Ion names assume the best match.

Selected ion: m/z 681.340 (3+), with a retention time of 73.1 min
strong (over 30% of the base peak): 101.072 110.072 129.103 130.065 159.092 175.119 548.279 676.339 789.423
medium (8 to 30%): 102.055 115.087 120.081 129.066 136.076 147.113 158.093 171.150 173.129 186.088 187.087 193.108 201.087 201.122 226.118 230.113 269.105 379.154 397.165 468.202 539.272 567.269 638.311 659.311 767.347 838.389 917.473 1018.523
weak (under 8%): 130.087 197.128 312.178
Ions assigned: 101.072 (immonium Q) | 102.055 (immonium E) | 110.072 (immonium H) | 158.093 (y1-NH3) | 159.092 (immonium W) | 175.119 (y1) | 186.088 (int. QG) | 201.087 (int. AE) | 230.113 (int. TQ) | 269.105 (b2) | 379.154 (b3-H2O) | 397.165 (b3) | 468.202 (b4) | 539.272 (a5) | 548.279 (y6) | 567.269 (b5) | 638.311 (b6) | 659.311 (y7-NH3) | 676.339 (y7) | 767.347 (b7) | 789.423 (y8) | 838.389 (b8) | 917.473 (y9) | 1018.523 (y10)
ID: HMQAVAEAWTQLQGSSAAR
How sure: 99%
Formula: C86H136N28O28S; Calculated mass: 2040.9800 Da; Backbone bonds with an ion: 13 of 18; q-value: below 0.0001; Protein match: Spectrin beta chain (SPTBN2, A0ABI8ASC8); Position in protein: 1905-1923; Protein's organism: Felis catus; Residues whose order the peaks leave open: H1-M2, G14-A18

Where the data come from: organism=Felis catus. Digested with trypsin. Instrument used: Q Exactive HF. Fragmentation used: HCD.